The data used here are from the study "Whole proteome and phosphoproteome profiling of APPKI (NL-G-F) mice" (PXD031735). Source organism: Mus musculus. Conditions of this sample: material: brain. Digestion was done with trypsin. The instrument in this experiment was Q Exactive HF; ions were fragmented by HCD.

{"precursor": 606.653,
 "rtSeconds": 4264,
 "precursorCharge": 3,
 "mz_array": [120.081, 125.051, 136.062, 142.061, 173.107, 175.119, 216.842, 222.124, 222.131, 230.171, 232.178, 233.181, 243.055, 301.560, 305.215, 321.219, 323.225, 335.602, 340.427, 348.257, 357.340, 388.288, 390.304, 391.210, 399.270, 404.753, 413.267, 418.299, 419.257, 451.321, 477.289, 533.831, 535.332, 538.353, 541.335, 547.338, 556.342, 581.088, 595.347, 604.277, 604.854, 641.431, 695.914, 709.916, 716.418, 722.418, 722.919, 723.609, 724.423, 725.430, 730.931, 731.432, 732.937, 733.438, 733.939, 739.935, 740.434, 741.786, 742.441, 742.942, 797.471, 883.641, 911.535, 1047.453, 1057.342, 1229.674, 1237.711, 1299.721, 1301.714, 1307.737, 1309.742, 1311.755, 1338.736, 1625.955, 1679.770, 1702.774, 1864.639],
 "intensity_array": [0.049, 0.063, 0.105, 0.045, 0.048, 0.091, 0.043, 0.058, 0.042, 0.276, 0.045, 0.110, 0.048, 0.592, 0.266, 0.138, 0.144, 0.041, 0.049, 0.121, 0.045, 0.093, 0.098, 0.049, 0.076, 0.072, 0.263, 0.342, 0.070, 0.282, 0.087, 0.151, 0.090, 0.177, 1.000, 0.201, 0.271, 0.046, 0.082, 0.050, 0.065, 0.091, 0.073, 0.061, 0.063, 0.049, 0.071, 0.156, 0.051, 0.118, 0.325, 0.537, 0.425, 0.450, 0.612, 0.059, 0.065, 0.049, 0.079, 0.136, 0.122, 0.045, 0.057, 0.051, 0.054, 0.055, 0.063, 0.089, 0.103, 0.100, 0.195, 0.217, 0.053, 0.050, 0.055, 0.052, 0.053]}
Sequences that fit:
* (+304.21)-LS(+79.97)S(+79.97)LRASTSK(+304.21) [0.90]
PTMs: a TMTpro tag on the N-terminus, phosphorylation on S2, phosphorylation on S3 and a TMTpro tag on K10; Theoretical neutral mass: 1816.9346 Da; Share of listed intensity explained: 14%; Cleavages seen: 6 of 9; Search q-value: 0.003; From protein: Small ribosomal subunit protein eS6 (Rps6, P62754); Protein's organism: Mus musculus; Neutral mass: 1816.937 Da; Order not fixed by the main ion series: A6-T8
Matched peaks: b1 (418.299); y1 (451.321); cleaved tag (305.215); y2 (538.353); y7^2 (533.831); y5 (797.471); a1 (390.304); y6^2 (477.289)